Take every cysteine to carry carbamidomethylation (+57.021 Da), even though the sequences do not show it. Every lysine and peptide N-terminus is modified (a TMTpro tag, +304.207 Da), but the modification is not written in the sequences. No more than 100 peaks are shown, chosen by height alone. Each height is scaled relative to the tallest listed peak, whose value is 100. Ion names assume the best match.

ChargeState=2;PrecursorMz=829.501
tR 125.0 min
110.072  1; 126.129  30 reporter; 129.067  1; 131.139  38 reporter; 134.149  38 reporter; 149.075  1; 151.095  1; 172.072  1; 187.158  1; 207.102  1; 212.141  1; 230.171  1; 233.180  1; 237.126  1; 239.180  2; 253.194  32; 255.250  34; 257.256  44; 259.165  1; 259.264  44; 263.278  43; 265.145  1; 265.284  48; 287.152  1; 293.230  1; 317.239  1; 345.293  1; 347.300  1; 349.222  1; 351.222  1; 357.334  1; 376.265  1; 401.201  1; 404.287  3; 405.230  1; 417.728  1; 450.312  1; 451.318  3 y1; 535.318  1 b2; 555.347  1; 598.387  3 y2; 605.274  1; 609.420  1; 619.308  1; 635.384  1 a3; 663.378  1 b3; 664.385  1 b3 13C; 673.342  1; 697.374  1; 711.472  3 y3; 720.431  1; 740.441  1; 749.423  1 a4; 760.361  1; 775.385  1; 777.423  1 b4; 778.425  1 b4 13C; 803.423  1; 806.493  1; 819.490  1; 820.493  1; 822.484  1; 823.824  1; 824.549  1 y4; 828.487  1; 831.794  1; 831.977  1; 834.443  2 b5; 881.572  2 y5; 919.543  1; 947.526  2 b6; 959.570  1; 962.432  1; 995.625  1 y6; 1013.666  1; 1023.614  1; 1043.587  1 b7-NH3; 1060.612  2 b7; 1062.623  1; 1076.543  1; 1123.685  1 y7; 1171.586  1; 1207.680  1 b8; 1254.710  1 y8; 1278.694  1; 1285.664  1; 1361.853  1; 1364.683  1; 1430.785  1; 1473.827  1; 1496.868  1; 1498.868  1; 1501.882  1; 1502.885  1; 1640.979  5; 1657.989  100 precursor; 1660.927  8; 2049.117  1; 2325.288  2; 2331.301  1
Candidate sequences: {"VMQNGLLFK": 0.90}
Molecular formula: C64[13C]14H130N14[15N]4O18S
Monoisotopic mass: 1656.9882 Da
Share of listed intensity explained: 44%
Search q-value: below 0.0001
Neutral mass: 1656.987 Da
Order not fixed by the main ion series: none

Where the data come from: Sample: Cricetulus griseus. Recorded for this sample: run type: fraction series; strain: CHO-K1 GS; material: cells; extract: tryptic peptides, high pH reversed-phase fraction; fraction: fraction 4. Protease used: trypsin. Run on timsTOF Pro.